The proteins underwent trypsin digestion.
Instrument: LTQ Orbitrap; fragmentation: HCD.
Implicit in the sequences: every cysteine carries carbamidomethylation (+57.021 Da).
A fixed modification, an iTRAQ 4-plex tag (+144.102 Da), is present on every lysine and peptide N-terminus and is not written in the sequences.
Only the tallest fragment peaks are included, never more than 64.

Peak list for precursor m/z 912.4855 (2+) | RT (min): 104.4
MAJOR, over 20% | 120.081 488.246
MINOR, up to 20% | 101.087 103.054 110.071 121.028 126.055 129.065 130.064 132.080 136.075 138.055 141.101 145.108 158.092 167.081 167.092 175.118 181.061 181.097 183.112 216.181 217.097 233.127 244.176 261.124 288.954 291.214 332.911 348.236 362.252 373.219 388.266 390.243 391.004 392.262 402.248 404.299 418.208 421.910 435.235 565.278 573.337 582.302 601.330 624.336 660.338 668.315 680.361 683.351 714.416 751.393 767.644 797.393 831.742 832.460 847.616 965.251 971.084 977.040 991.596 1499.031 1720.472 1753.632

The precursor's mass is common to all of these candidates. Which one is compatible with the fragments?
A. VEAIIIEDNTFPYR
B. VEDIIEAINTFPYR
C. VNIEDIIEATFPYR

Chosen: B (VEDIIEAINTFPYR). The counts of b and y ions that match are 7 for A, 10 for B and 5 for C.

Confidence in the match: almost certain
Fragment matches: {"120.081": "imm(F)", "136.075": "imm(Y)", "145.108": "cleaved tag", "158.092": "y1-NH3", "175.118": "y1", "216.181": "a1", "233.127": "internal PY-CO", "244.176": "b1", "261.124": "internal PY", "373.219": "b2", "418.208": "y3-NH3", "435.235": "y3", "488.246": "b3", "565.278": "y4-NH3", "573.337": "a4", "582.302": "y4", "601.330": "b4", "683.351": "y5", "714.416": "b5", "797.393": "y6"}